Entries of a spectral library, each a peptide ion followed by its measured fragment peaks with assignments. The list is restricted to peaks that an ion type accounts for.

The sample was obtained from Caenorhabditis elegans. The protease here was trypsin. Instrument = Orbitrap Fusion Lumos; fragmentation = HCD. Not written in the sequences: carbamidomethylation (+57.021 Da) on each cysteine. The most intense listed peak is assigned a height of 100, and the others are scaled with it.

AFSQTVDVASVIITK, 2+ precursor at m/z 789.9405
- 1360.770 / 24 (y13)
- 1145.681 / 76 (y11)
- 1044.635 / 63 (y10)
- 945.563 / 100 (y9)
- 830.545 / 19 (y8)
- 731.469 / 42 (y7)
- 660.429 / 21 (y6)
- 474.329 / 34 (y4)
- 361.249 / 19 (y3)
- 248.162 / 25 (y2)
- 235.108 / 28 (internal FS)
- 230.114 / 13 (internal QT)
- 219.113 / 30 (b2)
- 216.099 / 34 (internal SQ)
- 215.140 / 14 (internal IT)
- 212.104 / 15 (internal QT-H2O)
- 201.124 / 22 (internal TV)
- 191.118 / 38 (a2)
- 173.129 / 21 (internal TV-CO)
- 147.113 / 17 (y1)
- 129.103 / 30 (y1-H2O)
- 120.081 / 32 (imm. F)
Probability: 99%

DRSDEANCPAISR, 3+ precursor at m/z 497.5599
- 948.361 / 5 (b8)
- 931.320 / 7 (b8-NH3)
- 788.323 / 42 (b7)
- 760.331 / 6 (a7)
- 703.354 / 10 (y6)
- 674.279 / 32 (b6)
- 603.240 / 35 (b5)
- 543.327 / 100 (y5)
- 474.680 / 14 (b8^2+)
- 474.195 / 11 (b4)
- 446.274 / 27 (y4)
- 375.237 / 17 (y3)
- 352.181 / 5 (y6^2+)
- 272.167 / 21 (y5^2+)
- 262.152 / 7 (y2)
- 186.088 / 6 (internal AN)
- 175.119 / 12 (y1)
- 169.099 / 5 (internal PA)
- 133.043 / 14 (imm. C(cam))
Probability: 99%